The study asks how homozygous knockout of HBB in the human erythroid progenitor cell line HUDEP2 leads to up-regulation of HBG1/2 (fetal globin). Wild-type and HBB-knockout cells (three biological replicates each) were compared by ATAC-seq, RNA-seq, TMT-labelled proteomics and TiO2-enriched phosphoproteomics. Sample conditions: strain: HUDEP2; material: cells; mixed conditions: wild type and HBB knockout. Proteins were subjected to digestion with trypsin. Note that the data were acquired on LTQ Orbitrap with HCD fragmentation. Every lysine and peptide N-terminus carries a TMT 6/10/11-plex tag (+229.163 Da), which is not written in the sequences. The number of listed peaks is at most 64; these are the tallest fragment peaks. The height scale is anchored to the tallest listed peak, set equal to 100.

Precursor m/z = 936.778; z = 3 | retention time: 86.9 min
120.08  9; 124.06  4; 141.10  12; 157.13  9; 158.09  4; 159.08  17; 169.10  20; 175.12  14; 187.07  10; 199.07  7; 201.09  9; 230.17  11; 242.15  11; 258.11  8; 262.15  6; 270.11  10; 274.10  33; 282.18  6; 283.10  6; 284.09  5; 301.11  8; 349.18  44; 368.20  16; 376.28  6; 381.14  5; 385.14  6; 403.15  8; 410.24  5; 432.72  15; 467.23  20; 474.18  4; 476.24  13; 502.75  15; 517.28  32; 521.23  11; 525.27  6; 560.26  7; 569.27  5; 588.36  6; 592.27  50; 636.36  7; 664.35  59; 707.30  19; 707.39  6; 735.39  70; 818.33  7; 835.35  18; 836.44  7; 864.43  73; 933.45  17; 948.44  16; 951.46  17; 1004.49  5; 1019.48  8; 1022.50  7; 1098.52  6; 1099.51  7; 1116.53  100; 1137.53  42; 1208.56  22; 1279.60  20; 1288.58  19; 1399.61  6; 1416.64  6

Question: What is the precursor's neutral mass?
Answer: A neutral mass of 2807.312 Da follows from (m/z − 1.00728) × 3.

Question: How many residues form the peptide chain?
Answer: Residue count: 26.

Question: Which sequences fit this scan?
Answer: GTEFAESADAALQGDPALQDAGDSSR, probability 0.99

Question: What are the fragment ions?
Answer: y1 at 175.12; y2 at 262.15; y3 at 349.18; y5 at 521.23; y6 at 592.27; y7 at 707.30; y8 at 835.35; y9 at 948.44; y10 at 1019.48; y11 at 1116.53; y13 at 1288.58; y14 at 1416.64; b3 at 517.28; b4 at 664.35; b5 at 735.39; b6 at 864.43; b7 at 951.46; b8 at 1022.50; b9 at 1137.53; b10 at 1208.56; b11 at 1279.60; y1-17 at 158.09; y8-17 at 818.33; y11-18 at 1098.52; y11-17 at 1099.51; y14-17 at 1399.61; b7-18 at 933.45; b8-18 at 1004.49; a4 at 636.36; a5 at 707.39; a6 at 836.44; internal PA-28 at 141.10; internal SA at 159.08; internal PA at 169.10; internal AD at 187.07; internal AE at 201.09; internal LQ at 242.15; internal ADA at 258.11; internal GDP at 270.11; internal SAD at 274.10; internal PAL at 282.18; internal QGD at 301.11; internal ESAD at 403.15; internal PALQ at 410.24; internal PALQD at 525.27; F immonium at 120.08; intact tag at 230.17

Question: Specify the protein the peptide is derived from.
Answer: Glycophorin-C (GYPC, P04921), residues 98 to 123.

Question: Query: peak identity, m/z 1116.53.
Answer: It is y11 at m/z 1116.53: the last 11 residues (PALQDAGDSSR), charge 1+.

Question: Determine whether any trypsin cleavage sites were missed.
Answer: None present.

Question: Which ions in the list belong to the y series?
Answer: y1, y2, y3, y5, y6, y7, y8, y9, y10, y11, y13 and y14.